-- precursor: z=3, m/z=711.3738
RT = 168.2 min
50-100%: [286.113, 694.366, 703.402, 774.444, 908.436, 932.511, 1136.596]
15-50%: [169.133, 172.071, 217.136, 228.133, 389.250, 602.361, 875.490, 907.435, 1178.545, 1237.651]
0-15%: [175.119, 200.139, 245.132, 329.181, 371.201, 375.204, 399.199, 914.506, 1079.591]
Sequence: GNNITLNPATGFGTATNVTLR
Confidence: 99%
Calculated mass: 2131.1022 Da | Mass error: -1.2 ppm | Explained intensity: 74% | Bonds covered: 13 of 20 | Protein match: LPS-assembly protein LptD (lptD, A5VXJ8) | Protein positions: 273-293 | Species: Pseudomonas putida | Residues whose order the peaks leave open: G1-N2, T5-A9, N17-V18, T19-L20
Ion assignments:
172.071: b_2
175.119: y_1
200.139: internal NI-CO
228.133: internal NI
286.113: b_3
329.181: internal NIT
371.201: a_4
389.250: y_3
399.199: b_4
602.361: y_5
694.366: y_14-H2O²⁺
703.402: y_6
774.444: y_7
875.490: y_8
914.506: y_9-H2O
932.511: y_9
1079.591: y_10
1136.596: y_11
1237.651: y_12

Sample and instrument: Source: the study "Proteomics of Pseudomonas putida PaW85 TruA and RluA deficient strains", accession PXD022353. The sample was obtained from Pseudomonas putida KT2440. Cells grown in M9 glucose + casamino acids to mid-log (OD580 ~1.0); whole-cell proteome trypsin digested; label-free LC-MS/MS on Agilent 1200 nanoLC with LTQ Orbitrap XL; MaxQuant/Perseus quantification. Recorded for this sample: strain: PaW85 (KT2440 isogenic); material: whole cells; genotype: rluA deletion; medium: M9 glucose + casamino acids; time: mid-log phase. Protease: trypsin. Instrument for these spectra: LTQ Orbitrap XL.